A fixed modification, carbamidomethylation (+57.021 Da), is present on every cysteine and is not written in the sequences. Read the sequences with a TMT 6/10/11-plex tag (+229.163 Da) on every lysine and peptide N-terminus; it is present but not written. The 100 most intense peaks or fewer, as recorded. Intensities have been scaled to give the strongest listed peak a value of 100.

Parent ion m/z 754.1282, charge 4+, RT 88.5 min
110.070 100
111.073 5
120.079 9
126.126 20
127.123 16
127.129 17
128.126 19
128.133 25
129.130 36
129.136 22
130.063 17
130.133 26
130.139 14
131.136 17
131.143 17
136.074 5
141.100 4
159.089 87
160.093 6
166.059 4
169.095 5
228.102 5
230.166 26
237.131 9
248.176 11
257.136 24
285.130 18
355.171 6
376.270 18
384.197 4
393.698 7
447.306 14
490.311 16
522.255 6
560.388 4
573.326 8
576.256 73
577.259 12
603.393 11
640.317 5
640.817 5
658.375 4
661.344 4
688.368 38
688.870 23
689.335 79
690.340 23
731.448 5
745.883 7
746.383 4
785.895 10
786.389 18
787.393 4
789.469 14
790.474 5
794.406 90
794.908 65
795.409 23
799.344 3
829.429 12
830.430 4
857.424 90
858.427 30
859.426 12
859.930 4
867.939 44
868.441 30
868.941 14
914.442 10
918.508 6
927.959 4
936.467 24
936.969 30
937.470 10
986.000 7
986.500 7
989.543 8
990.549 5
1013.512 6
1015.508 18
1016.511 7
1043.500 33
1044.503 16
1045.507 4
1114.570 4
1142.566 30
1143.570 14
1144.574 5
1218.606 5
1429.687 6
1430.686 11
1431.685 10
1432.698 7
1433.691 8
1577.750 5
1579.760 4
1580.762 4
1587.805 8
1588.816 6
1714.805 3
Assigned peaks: 376.27: y1; 490.31: y2; 603.39: y3; 789.47: y4; 918.51: y5; 989.54: y6; 573.33: y7²⁺; 688.37: y9²⁺; 745.88: y10²⁺; 1587.81: y11; 794.41: y11²⁺; 867.94: y12²⁺; 936.47: y13²⁺; 986.00: y14²⁺; 576.26: b3; 689.34: b4; 786.39: b5; 857.42: b6; 1043.50: b7; 1142.57: b8; 640.32: b9²⁺; 785.90: y11-NH3²⁺; 661.34: a4; 829.43: a6; 1015.51: a7; 1114.57: a8; 141.10: internal-PA-CO; 169.10: internal-PA; 237.13: internal-VH; 257.14: internal-HF-CO; 285.13: internal-HF; 355.17: internal-PAW; 384.20: internal-VHF; 110.07: imm. H; 120.08: imm. F; 159.09: imm. W; 230.17: cleaved tag; 126.13: tag reporter; 127.12: tag reporter; 127.13: tag reporter; 128.13: tag reporter; 128.13: tag reporter; 129.13: tag reporter; 129.14: tag reporter; 130.13: tag reporter; 130.14: tag reporter; 131.14: tag reporter; 131.14: tag reporter; 111.07: imm. H iso1; 160.09: imm. W iso1; 577.26: b3 iso1; 640.82: b9²⁺ iso1; 688.87: y9²⁺ iso1; 690.34: b4 iso1; 746.38: y10²⁺ iso1; 787.39: b5 iso1; 790.47: y4 iso1; 794.91: y11²⁺ iso1; 795.41: y11²⁺ iso2; 830.43: a6 iso1; 858.43: b6 iso1; 859.43: b6 iso2; 868.44: y12²⁺ iso1; 868.94: y12²⁺ iso2; 936.97: y13²⁺ iso1; 937.47: y13²⁺ iso2; 986.50: y14²⁺ iso1; 990.55: y6 iso1; 1016.51: a7 iso1; 1044.50: b7 iso1; 1045.51: b7 iso2; 1143.57: b8 iso1; 1144.57: b8 iso2; 1588.82: y11 iso1
Proposed peptides:
  ACDLPAWVHFPDTERAEWLNK - 99%
Modified residues: only the fixed ones
Calculated mass: 3012.5322 Da
Error: -16.1 ppm
Cleavages seen: 17 of 20
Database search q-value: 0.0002
Protein: Extended synaptotagmin-2 (Esyt2, Q3TZZ7)
Residues the ladder does not order: A1-D3, T13-E14

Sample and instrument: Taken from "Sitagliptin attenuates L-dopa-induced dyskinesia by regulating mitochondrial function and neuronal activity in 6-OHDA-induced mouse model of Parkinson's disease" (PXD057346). The biological source of the sample is Mus musculus. The sample: run type: fraction series; material: striatum; mixed conditions: vehicle + L-dopa and sitagliptin + L-dopa; fraction: fraction 07. The digesting enzyme was trypsin. Fragmentation: HCD; instrument: Orbitrap Exploris 240.